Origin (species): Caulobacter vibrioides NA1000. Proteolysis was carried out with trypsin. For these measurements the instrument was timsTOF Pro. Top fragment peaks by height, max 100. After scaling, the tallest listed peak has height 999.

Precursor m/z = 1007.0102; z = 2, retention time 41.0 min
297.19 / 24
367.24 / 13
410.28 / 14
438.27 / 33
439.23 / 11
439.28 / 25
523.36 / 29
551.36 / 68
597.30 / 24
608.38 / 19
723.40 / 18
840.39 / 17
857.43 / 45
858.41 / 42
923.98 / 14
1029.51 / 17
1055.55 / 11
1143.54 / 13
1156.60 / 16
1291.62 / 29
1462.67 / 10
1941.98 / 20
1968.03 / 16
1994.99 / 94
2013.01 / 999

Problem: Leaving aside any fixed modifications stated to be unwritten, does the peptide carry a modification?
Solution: None.

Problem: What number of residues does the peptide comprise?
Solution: Peptide length = 19 residues.

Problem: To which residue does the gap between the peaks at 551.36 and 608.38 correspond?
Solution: Between the peaks lies a gap of 57.02, matching glycine (G), for which the residue mass is 57.02.

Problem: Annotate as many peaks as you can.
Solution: {"439.23": "y3", "597.30": "y5", "857.43": "y7", "1029.51": "y9", "1143.54": "y10", "1462.67": "y13", "1941.98": "y18", "438.27": "b5", "551.36": "b6", "608.38": "b7", "723.40": "b8", "1055.55": "b11", "1156.60": "b12", "840.39": "y7-NH3", "410.28": "a5", "523.36": "a6", "2013.01": "parent"}

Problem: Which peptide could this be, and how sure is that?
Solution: {"APGVLLGDFNATPYSATYR": "almost certain"}

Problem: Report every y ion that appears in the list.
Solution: y3, y5, y7, y9, y10, y13 and y18.

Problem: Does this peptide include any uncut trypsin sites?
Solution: No.